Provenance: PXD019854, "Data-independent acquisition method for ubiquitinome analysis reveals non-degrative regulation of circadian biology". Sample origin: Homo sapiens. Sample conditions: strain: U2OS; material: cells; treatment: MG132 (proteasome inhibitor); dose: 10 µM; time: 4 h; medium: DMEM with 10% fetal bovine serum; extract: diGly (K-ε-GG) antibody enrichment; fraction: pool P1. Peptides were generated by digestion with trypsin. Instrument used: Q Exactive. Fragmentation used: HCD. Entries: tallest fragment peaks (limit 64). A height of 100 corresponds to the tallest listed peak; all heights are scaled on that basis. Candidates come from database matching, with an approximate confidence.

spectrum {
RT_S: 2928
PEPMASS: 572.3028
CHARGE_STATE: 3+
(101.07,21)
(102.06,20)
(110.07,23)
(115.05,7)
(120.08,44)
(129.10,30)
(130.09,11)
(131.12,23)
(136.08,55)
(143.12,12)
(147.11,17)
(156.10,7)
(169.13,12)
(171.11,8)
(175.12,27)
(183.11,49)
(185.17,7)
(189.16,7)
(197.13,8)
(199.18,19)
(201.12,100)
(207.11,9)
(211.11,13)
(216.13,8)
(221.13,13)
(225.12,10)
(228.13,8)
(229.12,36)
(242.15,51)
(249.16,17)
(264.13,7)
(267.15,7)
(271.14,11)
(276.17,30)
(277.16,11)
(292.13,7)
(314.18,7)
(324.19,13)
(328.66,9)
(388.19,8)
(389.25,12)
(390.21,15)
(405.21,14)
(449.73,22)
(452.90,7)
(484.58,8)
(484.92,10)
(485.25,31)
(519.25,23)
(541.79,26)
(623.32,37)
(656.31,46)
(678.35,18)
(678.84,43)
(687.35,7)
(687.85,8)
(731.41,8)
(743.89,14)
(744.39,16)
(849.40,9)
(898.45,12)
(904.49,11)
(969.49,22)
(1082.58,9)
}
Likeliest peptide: EVLQYLAK[GG]HENTR (99%)
Modifications: a diglycine remnant of ubiquitin on K8
Theoretical neutral mass: 1713.8798 Da
Share of listed intensity explained: 67%
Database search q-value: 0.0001
Precursor neutral mass: 1713.887 Da
Order not shown by the fragments: E1-V2
Labelled peaks:
y1 175.12
y2 276.17
y3 390.21
y4 519.25
y5 656.31
y5^2 328.66
y6 898.45
y6^2 449.73
y7 969.49
y7^2 485.25
y8 1082.58
y8^2 541.79
y9^2 623.32
y10^2 687.35
y11^2 743.89
b2 229.12
y10-H2O^2 678.35
y10-NH3^2 678.84
b2-H2O 211.11
b3-H2O 324.19
a1 102.06
a2 201.12
LQ internal 242.15
YL-CO internal 249.16
QY-CO internal 264.13
YL internal 277.16
QY internal 292.13
AK[GG] internal 314.18
LQY internal 405.21
Imm-Q 101.07
Imm-H 110.07
Imm-Y 136.08
y10^2 iso1 687.85
y11^2 iso1 744.39